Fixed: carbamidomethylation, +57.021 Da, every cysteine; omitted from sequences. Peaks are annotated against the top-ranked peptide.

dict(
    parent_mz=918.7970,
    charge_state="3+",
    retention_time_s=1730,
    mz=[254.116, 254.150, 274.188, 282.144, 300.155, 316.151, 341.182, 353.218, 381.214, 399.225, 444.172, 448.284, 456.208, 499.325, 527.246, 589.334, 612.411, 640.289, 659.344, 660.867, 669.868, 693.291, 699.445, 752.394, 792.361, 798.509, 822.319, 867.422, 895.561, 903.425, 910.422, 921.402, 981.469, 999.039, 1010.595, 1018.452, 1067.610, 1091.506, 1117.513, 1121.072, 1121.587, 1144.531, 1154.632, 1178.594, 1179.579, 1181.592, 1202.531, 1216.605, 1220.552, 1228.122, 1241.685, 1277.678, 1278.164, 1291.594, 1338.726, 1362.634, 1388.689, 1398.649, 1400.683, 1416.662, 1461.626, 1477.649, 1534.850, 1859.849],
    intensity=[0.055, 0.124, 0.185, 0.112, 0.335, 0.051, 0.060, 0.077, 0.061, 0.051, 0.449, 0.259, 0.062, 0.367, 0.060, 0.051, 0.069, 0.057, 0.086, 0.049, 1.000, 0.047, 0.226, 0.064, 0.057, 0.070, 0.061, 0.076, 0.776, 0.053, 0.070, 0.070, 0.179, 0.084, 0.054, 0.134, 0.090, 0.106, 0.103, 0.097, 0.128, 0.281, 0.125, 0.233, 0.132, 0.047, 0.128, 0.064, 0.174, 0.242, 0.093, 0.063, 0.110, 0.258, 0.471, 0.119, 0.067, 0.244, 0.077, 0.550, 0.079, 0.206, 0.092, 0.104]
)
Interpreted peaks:
y5+: 499.33
y6+ +L: 612.41
y7+ +S: 699.45
y8+ +V: 798.51
y9+ +P: 895.56
y9++: 448.28
y10+ +D: 1010.60
y11+ +G: 1067.61
y12+ +S: 1154.63
y13+ +S: 1241.69
y14+ +P: 1338.73
y14++: 669.87
y16+ +PV: 1534.85
y20++: 999.04
y22++ +DE: 1121.07
y23++ +D: 1178.59
y24++ +V: 1228.12
y25++ +V: 1277.68
b3+ +EAV: 300.16
b4+ +V: 399.23
b10+: 1091.51
b11+ +E: 1220.55
b13+ +PV: 1416.66
b18+: 1859.85
y14-H2O++: 660.87
b3-H2O+: 282.14
b4-H2O+: 381.21
b11-H2O+: 1202.53
b13-H2O+: 1398.65
b18-H2O++: 921.40
int. PALA: 353.22
int. PSSGD: 444.17
Sequence: EAVVDDEPHVEPVPSSGDPVSLPALAK
Confidence: 0.99
Modifications: none
Theoretical neutral mass: 2753.3760 Da
Precursor error: -2.5 ppm
Matched intensity: 68%
Cleavages seen: 17 of 26
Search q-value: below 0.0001
Source protein: SNF2/helicase domain protein (MXAN_5351, Q1D1H2)
Precursor neutral mass: 2753.369 Da
Order not fixed by the main ion series: E1-A2, D6-E7, P8-V10, P12-V13, P23-K27
Probably co-isolated: ASTVDAFYNDYSLDVR (2+), giving y2+ 274.19, y5+ 589.33, y6+ 752.39, y7+ 867.42, y8+ 981.47, y9+ 1144.53, y10+ 1291.59, y11+ 1362.63

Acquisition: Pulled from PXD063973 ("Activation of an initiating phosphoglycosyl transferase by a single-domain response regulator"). Sample species: Myxococcus xanthus DK 1622. The protein sample was treated with trypsin for digestion. Spectra were recorded on Orbitrap Exploris 480 using HCD fragmentation.